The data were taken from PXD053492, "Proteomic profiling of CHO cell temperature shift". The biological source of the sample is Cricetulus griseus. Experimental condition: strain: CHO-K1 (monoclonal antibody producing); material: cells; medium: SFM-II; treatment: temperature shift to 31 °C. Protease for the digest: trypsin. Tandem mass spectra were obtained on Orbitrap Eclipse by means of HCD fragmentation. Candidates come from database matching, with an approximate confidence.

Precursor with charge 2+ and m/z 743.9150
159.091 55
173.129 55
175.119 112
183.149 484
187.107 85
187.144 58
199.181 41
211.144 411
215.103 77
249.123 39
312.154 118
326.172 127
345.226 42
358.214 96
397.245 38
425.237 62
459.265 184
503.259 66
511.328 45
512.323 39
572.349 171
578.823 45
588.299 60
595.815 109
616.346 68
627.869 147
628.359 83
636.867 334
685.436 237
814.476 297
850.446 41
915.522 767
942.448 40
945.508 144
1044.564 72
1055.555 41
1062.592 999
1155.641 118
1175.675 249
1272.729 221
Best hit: VDPLFTELLNGIR 99%
Modifications: none | Chemical formula: C68H111N17O20 | Precursor error: -2.5 ppm | Intensity explained: 84% | Neutral mass: 1485.815 Da | Order taken from the database: V1-D2, G11-I12
Ions assigned:
ion	m/z
y_1	175.119
int(PL-CO)	183.149
a_2	187.107
int(PL)	211.144
b_2	215.103
int(FT)	249.123
b_3	312.154
int(DPL)	326.172
y_3	345.226
int(PLF)	358.214
a_4	397.245
b_4	425.237
y_4	459.265
y_5	572.349
int(PLFTE)	588.299
y_11-H2O 2+	627.869
y_11-NH3 2+	628.359
y_11 2+	636.867
y_6	685.436
y_7	814.476
y_8	915.522
y_9	1062.592
y_10	1175.675
y_11	1272.729